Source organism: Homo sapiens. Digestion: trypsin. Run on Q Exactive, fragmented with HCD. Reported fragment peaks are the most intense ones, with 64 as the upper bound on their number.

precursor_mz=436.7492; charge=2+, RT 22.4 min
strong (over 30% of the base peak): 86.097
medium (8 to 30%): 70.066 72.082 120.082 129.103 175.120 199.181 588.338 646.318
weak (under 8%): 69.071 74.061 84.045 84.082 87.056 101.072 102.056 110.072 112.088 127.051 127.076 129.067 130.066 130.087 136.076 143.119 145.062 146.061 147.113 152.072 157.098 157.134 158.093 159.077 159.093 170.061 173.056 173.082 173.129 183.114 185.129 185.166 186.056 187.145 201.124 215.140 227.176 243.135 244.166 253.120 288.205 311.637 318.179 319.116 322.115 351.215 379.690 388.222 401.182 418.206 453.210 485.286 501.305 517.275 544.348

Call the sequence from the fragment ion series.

Since the precursor at m/z 436.7492 has charge 2+, its neutral mass is 871.484 Da.

y ions, from the C-terminus, starting at water plus a proton (19.018):
y1 175.120: +156.102 = R
y3 418.206: +243.086 = a gap that fits D + Q, or E + N, or G + W (order open)
y4 517.275: +99.069 = V
y5 646.318: +129.043 = E
What remains between the final y ion and the whole peptide (MH+)? 226.17 = a gap consistent with L/I + L/I

Reading, N- to C-terminus: (226.17 Da)EV(243.086 Da)R (unresolved stretches are given as masses).

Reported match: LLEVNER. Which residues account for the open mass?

226.17 = LL (calculated 226.168)
243.086 = NE (calculated 243.086)
The peptide's calculated mass is 871.476 Da.

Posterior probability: 0.90
Labelled peaks: 72.082 immonium V, 84.045 immonium E-H2O, 86.097 immonium L/I, 87.056 immonium N, 102.056 immonium E, 112.088 immonium R-NH3, 158.093 y1-NH3, 175.120 y1, 199.181 a2, 215.140 int LE-CO, 227.176 b2, 243.135 int LE, 401.182 y3-NH3, 418.206 y3, 517.275 y4, 646.318 y5